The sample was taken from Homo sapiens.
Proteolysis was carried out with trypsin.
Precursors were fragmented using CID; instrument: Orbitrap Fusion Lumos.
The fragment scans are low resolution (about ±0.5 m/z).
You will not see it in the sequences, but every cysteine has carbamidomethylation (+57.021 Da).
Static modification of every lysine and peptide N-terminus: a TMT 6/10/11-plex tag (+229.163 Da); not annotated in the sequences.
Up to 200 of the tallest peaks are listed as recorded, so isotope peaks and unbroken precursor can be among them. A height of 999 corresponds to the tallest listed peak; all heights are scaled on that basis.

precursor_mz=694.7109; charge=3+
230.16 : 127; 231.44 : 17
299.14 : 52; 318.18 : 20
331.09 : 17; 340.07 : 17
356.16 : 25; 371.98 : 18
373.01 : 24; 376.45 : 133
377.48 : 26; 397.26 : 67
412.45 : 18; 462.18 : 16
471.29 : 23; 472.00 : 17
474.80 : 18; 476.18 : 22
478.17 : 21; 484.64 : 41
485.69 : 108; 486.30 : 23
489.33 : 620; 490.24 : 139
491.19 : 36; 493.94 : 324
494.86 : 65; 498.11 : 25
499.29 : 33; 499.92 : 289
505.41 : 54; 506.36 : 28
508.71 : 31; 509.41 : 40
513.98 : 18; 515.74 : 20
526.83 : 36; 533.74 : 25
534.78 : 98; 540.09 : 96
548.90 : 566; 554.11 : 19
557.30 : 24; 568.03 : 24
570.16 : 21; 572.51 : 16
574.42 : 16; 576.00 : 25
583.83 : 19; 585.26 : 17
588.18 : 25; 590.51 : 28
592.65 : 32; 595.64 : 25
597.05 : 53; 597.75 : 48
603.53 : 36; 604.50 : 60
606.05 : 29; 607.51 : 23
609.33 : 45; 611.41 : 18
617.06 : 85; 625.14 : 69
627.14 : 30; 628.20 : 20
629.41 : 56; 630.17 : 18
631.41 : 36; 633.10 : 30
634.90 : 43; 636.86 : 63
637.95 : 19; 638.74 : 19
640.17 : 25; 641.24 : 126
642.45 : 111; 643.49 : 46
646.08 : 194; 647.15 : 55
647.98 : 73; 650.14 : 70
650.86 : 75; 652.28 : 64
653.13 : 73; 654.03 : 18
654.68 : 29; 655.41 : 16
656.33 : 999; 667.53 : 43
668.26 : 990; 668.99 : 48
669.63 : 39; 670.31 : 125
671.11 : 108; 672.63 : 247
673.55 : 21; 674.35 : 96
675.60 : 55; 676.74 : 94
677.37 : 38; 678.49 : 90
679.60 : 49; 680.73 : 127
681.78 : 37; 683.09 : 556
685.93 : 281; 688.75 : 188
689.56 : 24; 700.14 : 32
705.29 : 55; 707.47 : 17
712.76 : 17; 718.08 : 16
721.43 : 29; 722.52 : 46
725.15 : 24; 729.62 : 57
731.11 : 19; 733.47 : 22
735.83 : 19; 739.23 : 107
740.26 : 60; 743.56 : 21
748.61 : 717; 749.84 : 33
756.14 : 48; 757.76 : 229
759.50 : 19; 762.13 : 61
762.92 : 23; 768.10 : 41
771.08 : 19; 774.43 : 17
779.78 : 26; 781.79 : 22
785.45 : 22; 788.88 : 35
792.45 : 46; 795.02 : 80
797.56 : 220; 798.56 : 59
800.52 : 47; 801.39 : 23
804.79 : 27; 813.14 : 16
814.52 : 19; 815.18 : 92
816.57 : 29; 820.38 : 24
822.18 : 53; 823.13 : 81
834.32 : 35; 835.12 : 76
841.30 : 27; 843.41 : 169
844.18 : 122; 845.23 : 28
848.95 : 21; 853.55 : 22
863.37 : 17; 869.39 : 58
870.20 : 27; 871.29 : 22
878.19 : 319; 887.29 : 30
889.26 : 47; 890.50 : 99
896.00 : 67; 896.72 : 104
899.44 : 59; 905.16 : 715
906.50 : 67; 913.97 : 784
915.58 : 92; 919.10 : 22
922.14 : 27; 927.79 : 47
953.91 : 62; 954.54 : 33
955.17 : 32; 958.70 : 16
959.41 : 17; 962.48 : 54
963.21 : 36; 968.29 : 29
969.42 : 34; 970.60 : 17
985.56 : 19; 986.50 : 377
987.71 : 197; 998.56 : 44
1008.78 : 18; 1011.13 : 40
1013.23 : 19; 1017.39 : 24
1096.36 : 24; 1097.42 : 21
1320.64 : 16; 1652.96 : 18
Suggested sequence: S(ph)GNGNKPPSTDLK
Probability: 99%
PTMs: phosphorylation on S1
Elemental formula: C78[13C]12H152N20[15N]3O30P
Calculated mass: 2081.1127 Da
Precursor error: -0.9 ppm
Backbone bonds with an ion: 10 of 12
From protein: Ras-related protein Rab-13 (RAB13, P51153)
Taxon: Homo sapiens
Precursor neutral mass: 2081.111 Da
Order not fixed by the main ion series: S9-T10
Annotated peaks:
m/z 356.16: b2-H3PO4+
m/z 376.45: y1+
m/z 377.48: y1+ 13C
m/z 489.33: y2+
m/z 490.24: y2+ 13C
m/z 493.94: y7++
m/z 499.92: b6-H3PO4++ or y10-H2O+++
m/z 540.09: a3+ or b6-H2O++
m/z 548.90: b6++
m/z 604.50: y3+
m/z 625.14: b4+
m/z 641.24: b5-H3PO4+
m/z 646.08: b8++
m/z 672.63: y8++
m/z 680.73: b9-H2O++ or b9-NH3++
m/z 688.75: precursor-H2O+++
m/z 739.23: b5+
m/z 740.26: b5+ 13C
m/z 748.61: b11-H3PO4++
m/z 757.76: y10++
m/z 792.45: y5+
m/z 797.56: b11++
m/z 815.18: y11++
m/z 843.41: y12++
m/z 986.50: y7+
m/z 998.56: b6-H3PO4+